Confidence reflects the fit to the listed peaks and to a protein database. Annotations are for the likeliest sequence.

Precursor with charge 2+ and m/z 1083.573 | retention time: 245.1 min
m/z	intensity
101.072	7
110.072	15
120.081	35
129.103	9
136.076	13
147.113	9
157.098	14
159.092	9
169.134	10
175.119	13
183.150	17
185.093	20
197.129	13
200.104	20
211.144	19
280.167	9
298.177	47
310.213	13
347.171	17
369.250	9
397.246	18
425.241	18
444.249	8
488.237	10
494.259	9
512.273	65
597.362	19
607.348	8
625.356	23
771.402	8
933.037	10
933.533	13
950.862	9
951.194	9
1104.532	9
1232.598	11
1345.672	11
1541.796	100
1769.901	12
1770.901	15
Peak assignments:
m/z 175.119: y1+ +R
m/z 1104.532: y8+
m/z 1232.598: y9+ +Q
m/z 1345.672: y10+ +L
m/z 1541.796: y12+ +PV
m/z 771.402: y12++
m/z 1769.901: y14+ +DI
m/z 185.093: b2+ +SP
m/z 298.177: b3+ +L
m/z 397.246: b4+ +V
m/z 512.273: b5+ +D
m/z 625.356: b6+ +I
m/z 280.167: b3-H2O+
m/z 494.259: b5-H2O+
m/z 607.348: b6-H2O+
m/z 157.098: a2+
m/z 369.250: a4+
m/z 597.362: a6+
m/z 169.134: int. PV-CO
m/z 183.150: int. PL-CO
m/z 197.129: int. PV
m/z 211.144: int. PL
m/z 310.213: int. PLV
m/z 425.241: int. PLVD
m/z 101.072: Q immonium
m/z 120.081: F immonium
m/z 136.076: Y immonium
m/z 1770.901: y14+ 13C
Peptide: SPLVDIPVLQFC[Carbamidomethyl]YAFLQR
Confidence: 99%
Mods: carbamidomethylation on C12 | Chemical formula: C102H156N24O26S | Monoisotopic mass: 2165.1343 Da | Protein: Protein DOP1B (DOP1B, Q9Y3R5) | Order taken from the database: S1-P2, P7-V8, F11-Q17

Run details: Species: Homo sapiens. Conditions of this sample: material: cells; extract: HLA class I bound peptides (immunoprecipitation); fraction: SCX fraction 3. Peptides were fragmented with HCD.